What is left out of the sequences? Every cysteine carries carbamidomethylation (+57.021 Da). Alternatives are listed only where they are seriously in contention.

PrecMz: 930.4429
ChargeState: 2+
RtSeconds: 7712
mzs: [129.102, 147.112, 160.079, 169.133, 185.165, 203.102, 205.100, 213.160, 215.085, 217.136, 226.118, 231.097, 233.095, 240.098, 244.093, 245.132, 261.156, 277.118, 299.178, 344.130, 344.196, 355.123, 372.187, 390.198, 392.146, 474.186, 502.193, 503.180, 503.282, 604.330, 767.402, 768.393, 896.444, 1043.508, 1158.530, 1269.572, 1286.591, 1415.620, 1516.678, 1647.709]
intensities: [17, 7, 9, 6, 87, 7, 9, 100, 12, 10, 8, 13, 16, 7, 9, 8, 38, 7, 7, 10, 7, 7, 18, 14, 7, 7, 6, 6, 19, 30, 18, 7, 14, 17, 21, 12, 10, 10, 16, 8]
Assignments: y1-H2O at 129.102; y1 at 147.112; a2 at 185.165; int. TE-CO at 203.102; int. MT-CO at 205.100; b2 at 213.160; int. MT-H2O at 215.085; int. LM-CO at 217.136; int. TE at 231.097; int. MT at 233.095; int. QD at 244.093; int. LM at 245.132; y2 at 261.156; int. FE at 277.118; b3 at 344.196; y3-H2O at 372.187; y3 at 390.198; int. DFE at 392.146; int. TEQD at 474.186; y4 at 503.282; y5 at 604.330; y7 at 896.444; y8 at 1043.508; y9 at 1158.530; y10-NH3 at 1269.572; y10 at 1286.591; y11 at 1415.620; y12 at 1516.678; y13 at 1647.709
Best match: VLMTEQDFEYTLENK
Certainty: 99%
Could also be: nothing close
Mods: none
Calculated monoisotopic mass: 1858.8659 Da
Precursor mass error: +2.9 ppm
Matched intensity: 86%
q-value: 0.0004
Species: Caenorhabditis elegans
Neutral mass: 1858.871 Da

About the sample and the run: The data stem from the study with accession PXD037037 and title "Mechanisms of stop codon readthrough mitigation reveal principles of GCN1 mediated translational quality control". The study's record names Caenorhabditis elegans and Homo sapiens. For digestion, trypsin was used. Note that the data were acquired on Q Exactive HF with HCD fragmentation.